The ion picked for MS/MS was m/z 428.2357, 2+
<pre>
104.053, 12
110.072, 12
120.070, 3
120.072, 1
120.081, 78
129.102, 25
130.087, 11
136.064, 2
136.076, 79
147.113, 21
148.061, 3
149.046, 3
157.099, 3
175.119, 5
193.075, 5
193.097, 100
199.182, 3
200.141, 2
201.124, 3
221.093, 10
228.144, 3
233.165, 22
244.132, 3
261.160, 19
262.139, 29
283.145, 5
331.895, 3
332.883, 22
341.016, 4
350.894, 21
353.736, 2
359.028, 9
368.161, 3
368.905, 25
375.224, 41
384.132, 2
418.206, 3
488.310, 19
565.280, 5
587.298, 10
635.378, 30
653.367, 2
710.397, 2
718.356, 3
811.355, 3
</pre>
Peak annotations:
- 147.113: y1
- 262.139: y2
- 375.224: y3
- 488.310: y4
- 635.378: y5
- 221.093: b2
- 368.161: b3
- 129.102: y1-H2O
- 130.087: y1-NH3
- 244.132: y2-H2O
- 193.097: a2
- 233.165: int(FI-CO)
- 261.160: int(FI)
- 120.081: imm(F)
- 136.076: imm(Y)
Ranking:
#1 GYFILDK: 0.99
Modifications: none
Chemical formula: C42H62N8O11
Precursor mass error: +3.6 ppm
Cleavages seen: 5 of 6
Neutral mass: 854.457 Da
Residues the ladder does not order: G1-Y2

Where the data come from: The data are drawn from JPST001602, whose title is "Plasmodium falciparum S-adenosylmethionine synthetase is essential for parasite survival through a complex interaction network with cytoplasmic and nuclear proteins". Conditions of this sample: organism: Plasmodium falciparum; strain: NF54; extract: streptavidin pull-down of biotinylated proteins; method: nanoLC-MS/MS Orbitrap Exploris 480 DDA positive mode. Protease used: trypsin. Precursor fragmentation: HCD.